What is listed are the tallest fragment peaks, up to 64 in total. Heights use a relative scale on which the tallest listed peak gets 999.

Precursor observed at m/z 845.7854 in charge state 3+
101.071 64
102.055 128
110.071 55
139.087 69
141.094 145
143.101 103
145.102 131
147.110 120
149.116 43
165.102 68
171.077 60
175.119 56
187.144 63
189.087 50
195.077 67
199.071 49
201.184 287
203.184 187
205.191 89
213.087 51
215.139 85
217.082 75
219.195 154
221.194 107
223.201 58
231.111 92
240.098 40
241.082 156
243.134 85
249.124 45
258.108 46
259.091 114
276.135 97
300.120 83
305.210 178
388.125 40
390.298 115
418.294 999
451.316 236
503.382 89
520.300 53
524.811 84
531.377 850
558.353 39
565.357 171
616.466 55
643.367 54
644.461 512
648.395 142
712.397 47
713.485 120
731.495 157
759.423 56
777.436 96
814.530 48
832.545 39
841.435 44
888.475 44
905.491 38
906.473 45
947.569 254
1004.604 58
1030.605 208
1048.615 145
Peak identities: {"101.071": "imm(Q)", "102.055": "imm(E)", "171.077": "int(ST-H2O)", "187.144": "int(TL-CO)", "189.087": "int(ST)", "199.071": "int(TD-H2O)", "215.139": "int(TL)", "217.082": "int(TD)", "240.098": "int(QE-H2O)", "241.082": "int(EE-H2O)", "243.134": "int(LE)", "258.108": "int(QE)", "259.091": "int(EE)", "276.135": "int(FQ)", "305.210": "intact tag", "390.298": "a1", "418.294": "b1", "451.316": "y1", "503.382": "a2", "531.377": "b2", "565.357": "y2", "616.466": "a3", "644.461": "b3", "648.395": "y3-CH4SO", "712.397": "y3", "713.485": "b4-H2O", "731.495": "b4", "777.436": "y4-CH4SO", "814.530": "b5-H2O", "832.545": "b5", "841.435": "y4", "905.491": "y5-CH4SO", "947.569": "b6", "1030.605": "b7-H2O", "1048.615": "b7"}
Sequence: (+304.21)-LILSTDTLEEFQEM(+15.99)NK(+304.21) [0.99]
Calculated monoisotopic mass: 2534.3399 Da; Precursor error: -2.2 ppm; Share of listed intensity explained: 69%; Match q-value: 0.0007; Source protein: Ubiquinol-cytochrome-c reductase complex assembly factor 2 (Uqcc2, B5DFN3); Residues whose order the peaks leave open: L8-Q12

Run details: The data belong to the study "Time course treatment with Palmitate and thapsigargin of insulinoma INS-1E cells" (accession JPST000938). The origin of the sample is Rattus rattus. Digest: trypsin. For these measurements the instrument was LTQ Orbitrap Velos and fragmentation was done by HCD.